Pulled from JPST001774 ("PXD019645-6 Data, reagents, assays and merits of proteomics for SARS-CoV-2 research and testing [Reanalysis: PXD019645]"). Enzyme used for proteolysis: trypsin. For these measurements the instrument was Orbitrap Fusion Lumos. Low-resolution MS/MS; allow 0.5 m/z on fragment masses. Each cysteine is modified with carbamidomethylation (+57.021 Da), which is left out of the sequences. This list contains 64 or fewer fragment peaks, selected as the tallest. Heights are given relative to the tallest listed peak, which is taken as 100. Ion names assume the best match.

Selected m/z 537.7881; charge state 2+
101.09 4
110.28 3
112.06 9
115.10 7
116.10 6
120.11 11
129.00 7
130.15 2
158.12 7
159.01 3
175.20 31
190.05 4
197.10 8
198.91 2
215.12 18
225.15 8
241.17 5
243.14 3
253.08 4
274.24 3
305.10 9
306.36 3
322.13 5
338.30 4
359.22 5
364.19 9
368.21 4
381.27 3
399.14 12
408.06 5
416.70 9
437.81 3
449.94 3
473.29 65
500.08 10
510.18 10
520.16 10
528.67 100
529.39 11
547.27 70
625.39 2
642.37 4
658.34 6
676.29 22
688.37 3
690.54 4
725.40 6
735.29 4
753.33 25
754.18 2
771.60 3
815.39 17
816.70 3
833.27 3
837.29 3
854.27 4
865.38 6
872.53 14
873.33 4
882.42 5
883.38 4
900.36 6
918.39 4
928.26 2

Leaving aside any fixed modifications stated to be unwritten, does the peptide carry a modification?
No, none.

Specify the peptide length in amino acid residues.
It has 8 residues.

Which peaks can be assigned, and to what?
[(175.20, "y1 +R"), (322.13, "y2 +F"), (547.27, "y4 +PQ"), (676.29, "y5 +E"), (416.70, "y6^2 +R"), (473.29, "y7^2 +L"), (243.14, "b2 +EL"), (399.14, "b3 +R"), (625.39, "b5 +EP"), (753.33, "b6 +Q"), (900.36, "b7 +F"), (158.12, "y1-NH3"), (305.10, "y2-NH3"), (658.34, "y5-H2O"), (815.39, "y6-NH3"), (225.15, "b2-H2O"), (381.27, "b3-H2O"), (510.18, "b4-H2O"), (735.29, "b6-H2O"), (882.42, "b7-H2O"), (215.12, "a2"), (725.40, "a6"), (528.67, "prec-H2O^2"), (120.11, "imm F"), (754.18, "b6 iso1")]

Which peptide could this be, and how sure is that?
ELREPQFR
Assignment confidence: secure, 99%
Close rivals: none found

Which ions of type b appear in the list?
b2, b3, b5, b6 and b7.